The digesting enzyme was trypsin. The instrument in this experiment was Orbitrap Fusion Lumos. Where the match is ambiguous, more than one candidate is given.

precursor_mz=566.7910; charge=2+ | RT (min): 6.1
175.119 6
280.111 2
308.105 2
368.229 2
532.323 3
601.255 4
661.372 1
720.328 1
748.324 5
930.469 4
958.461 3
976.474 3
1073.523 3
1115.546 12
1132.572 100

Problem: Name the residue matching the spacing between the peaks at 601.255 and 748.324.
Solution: Measured gap 147.069 versus residue mass 147.068: a match to phenylalanine (F).

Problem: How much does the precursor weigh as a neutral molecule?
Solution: Taking the proton mass 1.00728 off the m/z and then multiplying by 2 gives 1131.567 Da.

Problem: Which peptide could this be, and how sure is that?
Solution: RGEEEFPLR, probability 99%

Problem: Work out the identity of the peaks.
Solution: 175.119 [y1]; 532.323 [y4]; 661.372 [y5]; 976.474 [y8]; 601.255 [b5]; 748.324 [b6]; 958.461 [b8]; 368.229 [y3-NH3]; 720.328 [a6]; 930.469 [a8]; 1132.572 [precursor]